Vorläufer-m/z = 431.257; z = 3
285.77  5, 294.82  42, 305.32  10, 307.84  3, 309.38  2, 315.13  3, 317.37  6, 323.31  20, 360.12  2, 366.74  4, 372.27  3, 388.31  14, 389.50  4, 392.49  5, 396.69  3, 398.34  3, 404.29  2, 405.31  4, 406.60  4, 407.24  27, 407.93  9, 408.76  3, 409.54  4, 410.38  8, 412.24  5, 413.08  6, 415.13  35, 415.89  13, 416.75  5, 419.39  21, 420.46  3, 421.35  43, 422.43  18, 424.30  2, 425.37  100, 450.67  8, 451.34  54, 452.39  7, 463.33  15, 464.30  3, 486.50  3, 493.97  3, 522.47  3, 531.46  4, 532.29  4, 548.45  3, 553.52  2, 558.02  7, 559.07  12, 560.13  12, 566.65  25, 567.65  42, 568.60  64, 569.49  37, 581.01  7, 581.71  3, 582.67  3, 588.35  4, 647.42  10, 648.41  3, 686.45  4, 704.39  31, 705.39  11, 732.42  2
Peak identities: y1 +K[TMTpro] 451.34, y2 +H 588.35, y2^2 294.82, y3^2 +G 323.31, y4 +S 732.42, y4^2 366.74, y5^2 +P 415.13, b2 +[TMTpro]-SA 463.33, b4 +PS 647.42, b5 +G 704.39, b6^2 +H 421.35, p-18^3 425.37, y1 isotope 452.39, b2 isotope 464.30, b4 isotope 648.41, b5 isotope 705.39
Best candidate: [TMTpro]-SAPSGHK[TMTpro]
Confidence: 0.99
Molecular formula: C44[13C]14H96N12[15N]4O16; Theoretical neutral mass: 1290.7541 Da; Share of listed intensity explained: 46%; Bond coverage: 5 of 6; From protein: mRNA-decapping enzyme 1A (DCP1A, Q9NPI6); Residues: 209-215; Measured neutral mass: 1290.749 Da; Order not fixed by the main ion series: S1-A2

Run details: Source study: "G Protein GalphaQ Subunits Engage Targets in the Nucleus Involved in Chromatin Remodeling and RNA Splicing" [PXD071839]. The sample was taken from Homo sapiens. The sample: strain: HEK293A; material: cells; extract: streptavidin pulldown of biotinylated proteins; multiplexed conditions: Galphaq(Q209L)-TurboID, Galphaq(wild type)-TurboID, TurboID-CaaX control. The digesting enzyme was trypsin. Instrument and fragmentation method: Orbitrap Fusion, CID. Expect fragment mass errors of up to 0.5 m/z.